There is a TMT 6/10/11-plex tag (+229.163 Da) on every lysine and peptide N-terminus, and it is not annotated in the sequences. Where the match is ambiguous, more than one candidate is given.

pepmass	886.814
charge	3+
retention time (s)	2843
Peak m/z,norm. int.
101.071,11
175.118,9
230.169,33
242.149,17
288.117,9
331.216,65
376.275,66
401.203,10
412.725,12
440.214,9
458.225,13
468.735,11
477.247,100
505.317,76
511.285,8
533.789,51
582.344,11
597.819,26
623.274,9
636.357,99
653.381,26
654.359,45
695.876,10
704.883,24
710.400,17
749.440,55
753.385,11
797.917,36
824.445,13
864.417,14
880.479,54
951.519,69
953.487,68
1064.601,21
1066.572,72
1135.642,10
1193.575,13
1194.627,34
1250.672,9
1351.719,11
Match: TPPGAGNEIQLTDAIAMLMEK - 90%
Mods: only the fixed ones | Elemental formula: C110[13C]8H198N26[15N]2O36S2 | Calculated mass: 2657.4174 Da | Matched intensity: 69% | Cleavages seen: 18 of 20 | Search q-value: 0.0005 | Precursor neutral mass: 2657.420 Da
Explained peaks:
101.071 → imm Q
230.169 → tag ion
242.149 → int(IQ)
288.117 → int(TDA)
331.216 → b1
376.275 → y1
401.203 → int(LTDA)
458.225 → int(QLTD)
505.317 → y2
582.344 → b4
636.357 → y3
653.381 → b5
710.400 → b6
749.440 → y4
824.445 → b7
880.479 → y5
951.519 → y6
953.487 → b8
1064.601 → y7
1066.572 → b9
1135.642 → y8
1194.627 → b10
1250.672 → y9
1351.719 → y10

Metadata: A single TMT-labelled proteomics run of an Erwinia sample, apparently testing acquisition settings (Top10 HCD, isolation width 2, stepped collision energy 45, 60 min gradient). Protein cleavage by trypsin. Acquired with HCD fragmentation.